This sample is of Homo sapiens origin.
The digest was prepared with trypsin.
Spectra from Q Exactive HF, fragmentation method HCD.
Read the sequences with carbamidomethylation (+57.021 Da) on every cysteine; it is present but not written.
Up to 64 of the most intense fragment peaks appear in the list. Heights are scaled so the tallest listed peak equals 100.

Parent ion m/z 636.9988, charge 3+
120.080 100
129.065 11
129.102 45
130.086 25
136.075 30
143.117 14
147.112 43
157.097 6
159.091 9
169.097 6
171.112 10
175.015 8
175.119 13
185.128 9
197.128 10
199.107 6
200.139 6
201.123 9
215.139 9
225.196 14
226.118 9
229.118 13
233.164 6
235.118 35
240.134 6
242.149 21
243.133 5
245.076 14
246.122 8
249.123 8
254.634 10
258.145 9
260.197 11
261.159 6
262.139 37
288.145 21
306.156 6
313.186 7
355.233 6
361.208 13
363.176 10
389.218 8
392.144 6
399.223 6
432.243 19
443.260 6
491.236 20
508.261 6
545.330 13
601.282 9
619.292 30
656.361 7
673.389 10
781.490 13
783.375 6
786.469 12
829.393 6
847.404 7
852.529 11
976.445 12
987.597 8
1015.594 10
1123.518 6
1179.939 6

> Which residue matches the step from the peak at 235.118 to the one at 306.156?
A difference of 71.038 is observed; it matches alanine (A), residue mass 71.037.

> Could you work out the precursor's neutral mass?
Evaluating 3 × (m/z − 1.00728) gives 1907.975 Da.

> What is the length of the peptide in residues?
Length: 17 residues.

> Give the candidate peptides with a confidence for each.
HPAGQQLDEFLQLAVDK, probability 99%

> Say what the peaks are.
120.080: F immonium, 129.065: internal-AG, 129.102: y1-H2O+, 130.086: y1-NH3+, 143.117: internal-AV-CO, 147.112: y1+, 169.097: internal-PA, 171.112: internal-AV, 185.128: internal-LA, 201.123: internal-LD-CO, 226.118: internal-PAG, 229.118: internal-LD, 233.164: internal-FL-CO, 235.118: b2+, 242.149: internal-QL, 245.076: internal-DE, 246.122: b5++, 261.159: internal-FL, 262.139: y2+, 288.145: b3-H2O+, 306.156: b3+, 313.186: internal-QLA, 355.233: internal-LQL, 361.208: y3+, 363.176: b4+, 389.218: internal-FLQ, 392.144: internal-DEF, 399.223: internal-LAVD, 432.243: y4+, 491.236: b5+, 545.330: y5+, 601.282: b6-H2O+, 619.292: b6+, 656.361: y6-NH3+, 673.389: y6+, 786.469: y7+, 829.393: b8-H2O+, 847.404: b8+, 976.445: b9+, 1123.518: b10+

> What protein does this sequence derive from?
MMS19 nucleotide excision repair protein homolog (MMS19, Q96T76), residues 768 to 784.

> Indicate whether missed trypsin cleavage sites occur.
None were missed.